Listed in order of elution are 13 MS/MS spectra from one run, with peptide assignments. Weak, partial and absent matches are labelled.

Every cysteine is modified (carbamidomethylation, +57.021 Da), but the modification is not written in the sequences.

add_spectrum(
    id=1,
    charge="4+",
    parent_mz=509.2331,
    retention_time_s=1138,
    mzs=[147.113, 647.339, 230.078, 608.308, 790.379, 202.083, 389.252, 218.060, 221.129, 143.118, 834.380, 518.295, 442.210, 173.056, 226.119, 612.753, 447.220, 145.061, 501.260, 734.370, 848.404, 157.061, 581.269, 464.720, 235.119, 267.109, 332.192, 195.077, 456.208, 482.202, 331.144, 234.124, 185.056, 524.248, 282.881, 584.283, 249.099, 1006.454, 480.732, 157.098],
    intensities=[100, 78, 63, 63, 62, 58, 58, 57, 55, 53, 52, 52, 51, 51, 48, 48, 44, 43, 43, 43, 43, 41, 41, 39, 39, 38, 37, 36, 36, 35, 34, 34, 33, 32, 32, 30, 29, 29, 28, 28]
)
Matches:
* CGLTEHNVQM(+15.99)NSEENKK 99%
Chemical formula: C80H132N26O32S2 | Theoretical neutral mass: 2032.8942 Da | Matched intensity: 27% | Bonds covered: 8 of 16 | Order not shown by the fragments: C1-G2, T4-V8, Q9-N11, N15-K16
Fragment matches:
147.11 y1
218.06 b2
331.14 b3
389.25 y3
456.21 b8++
482.20 TEHN internal
518.30 y4
647.34 y5
734.37 y6

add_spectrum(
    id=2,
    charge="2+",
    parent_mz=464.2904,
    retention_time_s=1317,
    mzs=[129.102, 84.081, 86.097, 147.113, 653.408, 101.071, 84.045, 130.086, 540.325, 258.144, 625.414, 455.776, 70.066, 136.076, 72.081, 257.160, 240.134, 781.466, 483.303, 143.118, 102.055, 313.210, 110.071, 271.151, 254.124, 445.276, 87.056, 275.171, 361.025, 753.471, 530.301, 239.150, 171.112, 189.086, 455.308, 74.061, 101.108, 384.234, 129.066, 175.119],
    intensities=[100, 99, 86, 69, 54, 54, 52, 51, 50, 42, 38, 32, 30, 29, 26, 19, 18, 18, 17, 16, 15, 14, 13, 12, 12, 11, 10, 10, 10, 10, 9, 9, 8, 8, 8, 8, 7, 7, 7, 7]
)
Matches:
* NRLVGLQK 99%
Chemical formula: C40H74N14O11 | Theoretical neutral mass: 926.5661 Da | Matched intensity: 84% | Bonds covered: 6 of 7 | Order not shown by the fragments: N1-R2
Fragment matches:
72.08 imm. V
84.05 imm. Q-NH3
84.08 imm. K-NH3
86.10 imm. L/I
87.06 a1
101.07 imm. Q
101.11 imm. K
129.10 y1-H2O
130.09 y1-NH3
143.12 GL-CO internal
147.11 y1
171.11 GL internal
254.12 b2-NH3
257.16 y2-H2O
258.14 y2-NH3
271.15 b2
275.17 y2
384.23 b3
445.28 y4
455.31 a4
455.78 precursor-NH3++
483.30 b4
540.33 b5
625.41 a6
653.41 b6
753.47 a7
781.47 b7

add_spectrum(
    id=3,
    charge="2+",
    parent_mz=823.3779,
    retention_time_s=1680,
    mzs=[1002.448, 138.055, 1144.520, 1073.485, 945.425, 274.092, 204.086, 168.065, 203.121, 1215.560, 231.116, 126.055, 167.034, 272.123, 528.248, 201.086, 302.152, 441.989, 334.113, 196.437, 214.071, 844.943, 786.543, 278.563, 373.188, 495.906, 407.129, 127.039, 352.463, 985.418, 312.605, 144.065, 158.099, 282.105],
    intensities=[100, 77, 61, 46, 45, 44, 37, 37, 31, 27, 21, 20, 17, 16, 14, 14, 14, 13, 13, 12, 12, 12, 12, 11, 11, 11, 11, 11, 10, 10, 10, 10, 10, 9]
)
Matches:
* MVAEAAAGPSQEEEAR 90%
Chemical formula: C66H108N20O27S | Theoretical neutral mass: 1644.7413 Da | Matched intensity: 48% | Bonds covered: 7 of 15 | Order not shown by the fragments: M1-V2, P9-R16
Fragment matches:
201.09 AE internal
203.12 a2
231.12 b2
272.12 AEA internal
302.15 b3
945.43 y8
985.42 y9-NH3
1002.45 y9
1073.49 y10
1144.52 y11
1215.56 y12

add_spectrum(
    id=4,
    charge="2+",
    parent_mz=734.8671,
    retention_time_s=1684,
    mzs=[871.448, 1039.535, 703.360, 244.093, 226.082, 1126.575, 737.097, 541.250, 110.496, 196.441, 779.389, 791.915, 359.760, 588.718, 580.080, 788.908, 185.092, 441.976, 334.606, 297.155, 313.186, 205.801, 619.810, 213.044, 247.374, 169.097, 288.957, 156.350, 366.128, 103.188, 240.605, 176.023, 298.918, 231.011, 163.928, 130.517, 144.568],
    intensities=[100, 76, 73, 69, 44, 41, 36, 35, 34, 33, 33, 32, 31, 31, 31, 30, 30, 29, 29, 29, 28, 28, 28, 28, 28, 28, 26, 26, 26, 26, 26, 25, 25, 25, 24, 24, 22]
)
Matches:
* ENVSPAPAPGDTSVK 90%
Chemical formula: C62H101N17O24 | Theoretical neutral mass: 1467.7205 Da | Matched intensity: 31% | Bonds covered: 5 of 14 | Order not shown by the fragments: E1-N2, P5-A6, P7-A8, P9-K15
Fragment matches:
226.08 b2-H2O
244.09 b2
703.36 y7
871.45 y9
1039.54 y11
1126.58 y12

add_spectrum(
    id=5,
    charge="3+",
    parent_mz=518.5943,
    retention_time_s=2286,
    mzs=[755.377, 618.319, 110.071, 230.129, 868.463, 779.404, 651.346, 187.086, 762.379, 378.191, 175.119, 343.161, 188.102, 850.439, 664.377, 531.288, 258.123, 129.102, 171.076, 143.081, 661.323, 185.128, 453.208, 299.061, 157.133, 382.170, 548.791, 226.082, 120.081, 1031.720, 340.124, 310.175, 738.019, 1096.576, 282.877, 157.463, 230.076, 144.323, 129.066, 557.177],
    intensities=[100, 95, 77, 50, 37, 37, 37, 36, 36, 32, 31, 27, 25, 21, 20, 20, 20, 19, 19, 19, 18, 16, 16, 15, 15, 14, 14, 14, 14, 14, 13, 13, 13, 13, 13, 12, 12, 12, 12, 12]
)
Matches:
* NTQNDLLHSENIR 99%
Chemical formula: C63H104N22O24 | Theoretical neutral mass: 1552.7594 Da | Matched intensity: 48% | Bonds covered: 6 of 12 | Order not shown by the fragments: N1-N4, D5-L6, E10-I12
Fragment matches:
110.07 imm. H
175.12 y1
188.10 a2
230.08 ND internal
343.16 NDL internal
378.19 y6++
531.29 y4
548.79 y9++
618.32 y5
661.32 y11-NH3++
755.38 y6
868.46 y7
1096.58 y9

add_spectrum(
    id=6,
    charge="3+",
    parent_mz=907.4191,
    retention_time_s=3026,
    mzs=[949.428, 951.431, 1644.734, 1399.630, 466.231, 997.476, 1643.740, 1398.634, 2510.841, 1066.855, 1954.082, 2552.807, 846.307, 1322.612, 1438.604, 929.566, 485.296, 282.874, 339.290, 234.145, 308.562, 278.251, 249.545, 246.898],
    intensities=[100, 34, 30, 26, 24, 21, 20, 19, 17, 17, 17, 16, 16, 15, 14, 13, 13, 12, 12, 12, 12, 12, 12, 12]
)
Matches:
* (+42.01)-AAPAERMEVSQGESSAKPAAEDMTSK 60%
* something unlisted 40%
Fragment matches:
234.15 y2
466.23 y4
949.43 y9
997.48 b9
1322.61 y13
1398.63 b13
1399.63 b13 M+1
1643.74 b16
1644.73 b16 M+1

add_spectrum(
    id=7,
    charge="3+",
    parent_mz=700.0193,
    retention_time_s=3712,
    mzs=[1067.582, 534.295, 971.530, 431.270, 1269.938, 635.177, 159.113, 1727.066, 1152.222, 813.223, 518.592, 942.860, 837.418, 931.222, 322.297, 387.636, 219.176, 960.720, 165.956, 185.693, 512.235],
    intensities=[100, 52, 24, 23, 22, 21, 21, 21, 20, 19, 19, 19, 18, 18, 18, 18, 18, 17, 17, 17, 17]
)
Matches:
* AATGDSLSVNDPPDVLDRQK 60%
* something unlisted 40%
Fragment matches:
431.27 y3
534.30 y9++
1067.58 y9

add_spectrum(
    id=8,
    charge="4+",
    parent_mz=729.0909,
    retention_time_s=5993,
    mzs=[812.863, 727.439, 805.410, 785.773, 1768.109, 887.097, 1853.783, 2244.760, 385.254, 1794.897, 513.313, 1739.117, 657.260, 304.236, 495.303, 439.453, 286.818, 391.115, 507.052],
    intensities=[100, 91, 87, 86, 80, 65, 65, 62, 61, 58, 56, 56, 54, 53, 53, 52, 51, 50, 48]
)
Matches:
* AGRDFFETCRSPEACCELTLQPLR 60%
* something unlisted 40%
Fragment matches:
385.25 y3
495.30 y4-H2O
513.31 y4
727.44 y6
812.86 b14++

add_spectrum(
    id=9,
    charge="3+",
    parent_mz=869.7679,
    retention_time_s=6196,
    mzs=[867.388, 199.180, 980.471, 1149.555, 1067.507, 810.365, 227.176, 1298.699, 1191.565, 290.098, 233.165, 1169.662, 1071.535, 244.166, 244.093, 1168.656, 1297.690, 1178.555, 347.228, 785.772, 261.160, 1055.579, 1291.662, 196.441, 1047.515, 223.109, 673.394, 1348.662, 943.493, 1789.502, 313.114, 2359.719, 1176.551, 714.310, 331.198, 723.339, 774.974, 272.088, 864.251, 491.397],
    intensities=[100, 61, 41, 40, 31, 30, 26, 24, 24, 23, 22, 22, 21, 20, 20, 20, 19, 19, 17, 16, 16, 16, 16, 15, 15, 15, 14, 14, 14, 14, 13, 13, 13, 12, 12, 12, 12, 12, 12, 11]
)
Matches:
* LIDEVDRTLLENESLGSSCESLK 90%
Chemical formula: C108H183N29O43S | Theoretical neutral mass: 2606.2745 Da | Matched intensity: 51% | Bonds covered: 10 of 22 | Order not shown by the fragments: D3-L9, N12-E13, S18-E20, S21-K23
Fragment matches:
199.18 a2
227.18 b2
244.09 EN internal
347.23 y3
723.34 y6
810.37 y7
867.39 y8
980.47 y9
1055.58 b9
1067.51 y10
1168.66 b10
1169.66 b10 M+1
1297.69 b11
1298.70 b11 M+1

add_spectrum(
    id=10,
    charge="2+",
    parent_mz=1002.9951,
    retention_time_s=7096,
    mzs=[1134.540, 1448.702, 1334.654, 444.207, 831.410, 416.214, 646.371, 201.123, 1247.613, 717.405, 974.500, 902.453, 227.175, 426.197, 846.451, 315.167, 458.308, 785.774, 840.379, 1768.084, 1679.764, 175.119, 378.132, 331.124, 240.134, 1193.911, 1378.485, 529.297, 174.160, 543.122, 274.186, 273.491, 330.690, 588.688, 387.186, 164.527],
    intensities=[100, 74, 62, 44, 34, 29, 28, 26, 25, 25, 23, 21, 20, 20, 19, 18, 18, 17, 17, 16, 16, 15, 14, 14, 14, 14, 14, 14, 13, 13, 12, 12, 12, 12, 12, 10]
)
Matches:
* ISGADINSICQEAGMLAVR 99%
Chemical formula: C82H141N25O29S2 | Theoretical neutral mass: 2003.9768 Da | Matched intensity: 67% | Bonds covered: 13 of 18 | Order not shown by the fragments: I1-S2, G3-D5, G14-M15, L16-A17
Fragment matches:
175.12 y1
201.12 b2
240.13 b3-H2O
274.19 y2
315.17 INS internal
331.12 SGAD internal
416.21 a5
426.20 b5-H2O
444.21 b5
458.31 y4
646.37 y6
717.41 y7
846.45 y8
974.50 y9
1134.54 y10
1247.61 y11
1334.65 y12
1448.70 y13

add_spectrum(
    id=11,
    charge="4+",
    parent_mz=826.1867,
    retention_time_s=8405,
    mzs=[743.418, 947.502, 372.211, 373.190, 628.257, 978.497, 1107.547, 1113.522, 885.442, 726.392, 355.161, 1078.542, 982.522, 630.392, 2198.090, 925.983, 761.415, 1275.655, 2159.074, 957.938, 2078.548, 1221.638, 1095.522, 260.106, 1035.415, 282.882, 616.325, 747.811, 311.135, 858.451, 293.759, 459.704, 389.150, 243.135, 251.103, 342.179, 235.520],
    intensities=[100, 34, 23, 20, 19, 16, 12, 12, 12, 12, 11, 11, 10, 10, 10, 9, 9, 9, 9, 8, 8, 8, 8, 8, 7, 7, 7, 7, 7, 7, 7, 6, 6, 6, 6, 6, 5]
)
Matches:
* QMLLPEQSADLLLEAQAATGHIIDPRTNQK 60%
* something unlisted 40%
Fragment matches:
243.14 LE internal
260.11 b2
342.18 AQAA internal
355.16 PEQ internal
372.21 y6++
373.19 b3
628.26 PEQSAD internal
726.39 y6-NH3
743.42 y6
761.42 y14++
858.45 y7
1095.52 b10-H2O
1113.52 b10

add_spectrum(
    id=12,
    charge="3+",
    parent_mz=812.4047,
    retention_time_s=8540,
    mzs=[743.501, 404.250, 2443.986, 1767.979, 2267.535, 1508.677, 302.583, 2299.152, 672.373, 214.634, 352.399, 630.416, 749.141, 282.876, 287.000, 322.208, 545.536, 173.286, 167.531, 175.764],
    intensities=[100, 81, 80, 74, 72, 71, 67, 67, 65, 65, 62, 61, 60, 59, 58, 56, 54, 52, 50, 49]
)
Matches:
* NYSEELELDPNCDILLLSAVK 60%
* something unlisted 40%
Fragment matches:
404.25 y4
630.42 y6
743.50 y7

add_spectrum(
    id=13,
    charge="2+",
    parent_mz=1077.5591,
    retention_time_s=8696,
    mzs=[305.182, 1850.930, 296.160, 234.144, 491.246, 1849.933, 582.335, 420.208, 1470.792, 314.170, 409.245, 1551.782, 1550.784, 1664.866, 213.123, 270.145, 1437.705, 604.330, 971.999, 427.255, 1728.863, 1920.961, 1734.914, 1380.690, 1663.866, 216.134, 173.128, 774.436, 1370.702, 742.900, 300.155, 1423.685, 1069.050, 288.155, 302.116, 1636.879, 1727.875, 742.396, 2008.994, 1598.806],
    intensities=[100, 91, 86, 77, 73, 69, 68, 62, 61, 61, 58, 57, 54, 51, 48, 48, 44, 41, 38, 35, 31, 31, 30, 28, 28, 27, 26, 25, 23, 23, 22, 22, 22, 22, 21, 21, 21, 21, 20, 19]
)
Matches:
* (+42.01)-AVTIEDLYRNYGLLADASK 99%
Chemical formula: C96H152N24O32 | Theoretical neutral mass: 2153.1004 Da | Matched intensity: 79% | Bonds covered: 13 of 18 | Order not shown by the fragments: A1-V2, Y8-Y11, S18-K19
Fragment matches:
213.12 b2
216.13 y2-H2O
234.14 y2
288.16 y3-NH3
296.16 b3-H2O
300.16 LAD internal
305.18 y3
314.17 b3
409.25 b4-H2O
420.21 y4
427.26 b4
491.25 y5
604.33 y6
742.40 y13++
742.90 y13++ M+1
774.44 y8
1069.05 precursor-NH3++
1370.70 y12
1380.69 b11
1437.71 b12
1550.78 b13
1551.78 b13 M+1
1598.81 y14
1663.87 b14
1664.87 b14 M+1
1727.88 y15
1734.91 b15
1849.93 b16
1850.93 b16 M+1
1920.96 b17

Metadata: organism=Sparus aurata. Conditions of this sample: material: skin mucus; treatment: hypoxia. The enzyme used for digestion was trypsin. Recorded on Q Exactive.